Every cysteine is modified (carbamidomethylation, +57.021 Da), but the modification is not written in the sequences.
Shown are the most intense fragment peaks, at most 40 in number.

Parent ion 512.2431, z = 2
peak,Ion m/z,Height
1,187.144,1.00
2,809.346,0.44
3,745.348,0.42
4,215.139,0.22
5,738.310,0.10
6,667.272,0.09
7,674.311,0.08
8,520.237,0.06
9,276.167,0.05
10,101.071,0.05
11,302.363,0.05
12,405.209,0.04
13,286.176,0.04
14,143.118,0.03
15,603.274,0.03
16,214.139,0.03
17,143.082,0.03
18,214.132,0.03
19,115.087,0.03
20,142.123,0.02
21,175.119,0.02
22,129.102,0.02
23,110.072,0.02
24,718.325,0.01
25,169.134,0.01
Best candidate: TIAAM[+15.9949]DETR
Posterior probability: 99%
PTMs: oxidation on M5 | Mass error: +1.4 ppm | Matched intensity: 90% | Cleavages seen: 7 of 8 | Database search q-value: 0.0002 | Specificity: one end was not made by the enzyme | Residues whose order the peaks leave open: T1-I2
Peak labels: a2 at 187.144, y7 at 809.346, y7-CH4SO at 745.348, b2 at 215.139, y6 at 738.310, y5 at 667.272, y6-CH4SO at 674.311, y4 at 520.237, y2 at 276.167, y3 at 405.209, b3 at 286.176, y5-CH4SO at 603.274, int AA at 143.082, int AA-CO at 115.087, y1 at 175.119

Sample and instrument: The sample was prepared from Legionella pneumophila. The enzyme used for digestion was trypsin. The mass spectrometer used was Q Exactive, with HCD as the fragmentation method.